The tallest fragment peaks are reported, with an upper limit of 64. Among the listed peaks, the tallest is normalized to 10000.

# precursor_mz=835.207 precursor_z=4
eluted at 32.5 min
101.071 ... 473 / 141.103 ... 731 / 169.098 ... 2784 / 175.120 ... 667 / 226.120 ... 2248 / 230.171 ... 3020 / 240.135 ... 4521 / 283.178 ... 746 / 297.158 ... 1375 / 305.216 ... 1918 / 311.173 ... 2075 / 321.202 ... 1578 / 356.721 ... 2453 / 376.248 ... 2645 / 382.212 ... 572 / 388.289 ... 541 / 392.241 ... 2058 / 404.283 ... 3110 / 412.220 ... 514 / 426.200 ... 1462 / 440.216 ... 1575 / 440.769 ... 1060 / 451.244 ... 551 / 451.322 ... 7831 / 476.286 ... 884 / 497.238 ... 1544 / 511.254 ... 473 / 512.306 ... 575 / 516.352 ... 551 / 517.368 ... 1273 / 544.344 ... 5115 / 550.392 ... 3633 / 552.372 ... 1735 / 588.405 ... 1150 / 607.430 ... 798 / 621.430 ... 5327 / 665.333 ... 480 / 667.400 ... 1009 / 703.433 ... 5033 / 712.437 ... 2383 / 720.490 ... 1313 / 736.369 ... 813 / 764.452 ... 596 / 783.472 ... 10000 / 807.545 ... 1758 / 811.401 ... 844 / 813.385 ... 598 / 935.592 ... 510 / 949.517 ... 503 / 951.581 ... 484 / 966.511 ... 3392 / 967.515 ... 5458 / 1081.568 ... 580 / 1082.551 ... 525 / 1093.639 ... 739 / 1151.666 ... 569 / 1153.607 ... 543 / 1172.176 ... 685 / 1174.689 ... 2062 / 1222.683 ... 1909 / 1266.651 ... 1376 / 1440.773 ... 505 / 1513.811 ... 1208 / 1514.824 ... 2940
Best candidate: [TMTpro]-APAPAAPAAAEPQAEAPAAAASSEQSVAVK[TMTpro]
Assignment confidence: 0.90
Lower-ranked matches: none found
Molecular formula: C133[13C]14H239N35[15N]4O48 | Calculated mass: 3336.7811 Da | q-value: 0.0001 | Organism: Mus musculus | Precursor neutral mass: 3336.799 Da
Ions assigned:
- imm(Q), 101.07
- int(APA), 240.14
- int(PQA), 297.16
- intact tag, 305.22
- int(APAA), 311.17
- int(PAAAA), 382.21
- int(AEPQ), 426.20
- int(PAAAE), 440.22
- y1, 451.32
- int(PQAEA), 497.24
- a3, 516.35
- b3, 544.34
- y2, 550.39
- y3, 621.43
- b5, 712.44
- b6, 783.47
- y6, 935.59
- b10, 1093.64
- y8, 1151.67
- b11, 1222.68

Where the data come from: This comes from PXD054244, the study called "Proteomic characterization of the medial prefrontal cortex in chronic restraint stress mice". Taxon: Mus musculus. Recorded for this sample: material: medial prefrontal cortex. Peptides were generated by digestion with trypsin. Instrument for these spectra: Orbitrap Fusion Lumos.